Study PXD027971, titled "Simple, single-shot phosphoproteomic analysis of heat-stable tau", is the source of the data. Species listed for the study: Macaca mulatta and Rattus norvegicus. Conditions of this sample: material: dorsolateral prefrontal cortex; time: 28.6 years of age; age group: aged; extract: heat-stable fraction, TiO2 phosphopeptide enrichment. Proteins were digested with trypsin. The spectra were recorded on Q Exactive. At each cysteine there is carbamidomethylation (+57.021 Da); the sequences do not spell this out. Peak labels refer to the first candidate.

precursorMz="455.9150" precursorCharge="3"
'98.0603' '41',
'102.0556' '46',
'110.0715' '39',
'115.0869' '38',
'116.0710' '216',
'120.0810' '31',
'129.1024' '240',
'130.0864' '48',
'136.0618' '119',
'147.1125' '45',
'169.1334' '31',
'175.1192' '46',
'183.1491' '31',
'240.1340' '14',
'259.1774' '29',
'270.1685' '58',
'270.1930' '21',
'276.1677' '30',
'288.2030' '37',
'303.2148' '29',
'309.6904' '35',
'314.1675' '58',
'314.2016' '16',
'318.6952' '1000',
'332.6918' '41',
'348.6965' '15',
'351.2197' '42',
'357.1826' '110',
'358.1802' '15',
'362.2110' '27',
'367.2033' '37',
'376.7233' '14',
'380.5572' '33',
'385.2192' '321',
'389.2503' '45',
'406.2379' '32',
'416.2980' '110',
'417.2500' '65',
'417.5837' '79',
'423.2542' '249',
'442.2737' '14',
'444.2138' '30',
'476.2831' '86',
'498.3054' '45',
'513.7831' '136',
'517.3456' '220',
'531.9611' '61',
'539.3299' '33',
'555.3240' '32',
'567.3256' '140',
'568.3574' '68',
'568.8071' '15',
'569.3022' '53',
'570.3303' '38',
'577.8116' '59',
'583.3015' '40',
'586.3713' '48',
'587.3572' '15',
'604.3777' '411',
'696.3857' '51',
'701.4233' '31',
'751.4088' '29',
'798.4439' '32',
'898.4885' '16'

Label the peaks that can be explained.
| m/z | ion |
|---|---|
| 147.1125 | y(1) +K |
| 303.2148 | y(2) +R |
| 416.2980 | y(3) +L |
| 517.3456 | y(4) +T |
| 259.1774 | y(4)(2+) |
| 604.3777 | y(5) +S |
| 701.4233 | y(6) +P |
| 351.2197 | y(6)(2+) |
| 270.1930 | b(2) +RI |
| 385.2192 | b(3) +D |
| 498.3054 | b(4) +I |
| 129.1024 | y(1)-18 |
| 130.0864 | y(1)-17 |
| 586.3713 | y(5)-18 |
| 587.3572 | y(5)-17 |
| 442.2737 | y(8)-98(2+) |
| 367.2033 | b(3)-18 |
| 567.3256 | b(5)-98 |
| 332.6918 | b(6)-98(2+) |
| 751.4088 | b(7)-98 |
| 423.2542 | precursor-98(3+) |
| 555.3240 | internal-PSTLR |

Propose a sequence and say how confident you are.
RIDIS[Phospho]PSTLRK (99%)

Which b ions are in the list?
b2, b3 and b4.

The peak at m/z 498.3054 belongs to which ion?
m/z 498.3054, ion b(4), the first 4 residues (RIDI), charge 1+.

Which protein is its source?
BCL2 associated transcription factor 1 (BCLAF1, H9G2F9, Macaca mulatta), residues 654 to 664.